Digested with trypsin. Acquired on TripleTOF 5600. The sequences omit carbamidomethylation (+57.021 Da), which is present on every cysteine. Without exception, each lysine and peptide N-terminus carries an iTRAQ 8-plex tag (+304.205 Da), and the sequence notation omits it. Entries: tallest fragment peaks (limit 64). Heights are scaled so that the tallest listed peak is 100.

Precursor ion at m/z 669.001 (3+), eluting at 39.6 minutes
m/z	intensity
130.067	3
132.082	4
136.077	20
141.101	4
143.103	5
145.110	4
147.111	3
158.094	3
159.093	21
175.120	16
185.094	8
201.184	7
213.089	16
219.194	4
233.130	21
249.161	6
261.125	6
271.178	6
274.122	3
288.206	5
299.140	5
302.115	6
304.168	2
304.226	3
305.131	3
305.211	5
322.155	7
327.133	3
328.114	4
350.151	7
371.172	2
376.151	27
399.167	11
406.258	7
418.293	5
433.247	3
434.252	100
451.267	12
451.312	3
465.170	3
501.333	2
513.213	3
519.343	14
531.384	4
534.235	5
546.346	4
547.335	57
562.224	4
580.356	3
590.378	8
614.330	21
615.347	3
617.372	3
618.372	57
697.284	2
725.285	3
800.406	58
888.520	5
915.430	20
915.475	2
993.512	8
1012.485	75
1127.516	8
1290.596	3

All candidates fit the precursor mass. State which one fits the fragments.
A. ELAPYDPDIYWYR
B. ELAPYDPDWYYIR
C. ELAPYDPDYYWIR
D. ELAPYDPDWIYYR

Option B, ELAPYDPDWYYIR.

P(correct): 99%
Labelled peaks: 136.08 is immonium Y; 158.09 is y1-NH3; 159.09 is immonium W; 175.12 is y1; 261.13 is internal PY; 271.18 is y2-NH3; 288.21 is y2; 299.14 is internal YY-CO; 305.21 is tag ion; 322.16 is internal WY-CO; 327.13 is internal YY; 328.11 is internal DPD; 350.15 is internal WY; 376.15 is internal PYD; 399.17 is internal PDW; 406.26 is a1; 434.25 is b1; 451.27 is y3; 513.21 is internal WYY; 519.34 is a2; 547.34 is b2; 562.22 is internal PDWY; 590.38 is a3; 614.33 is y4; 618.37 is b3; 725.29 is internal PDWYY; 800.41 is y5; 915.43 is y6; 993.51 is b6; 1012.49 is y7; 1127.52 is y8; 1290.60 is y9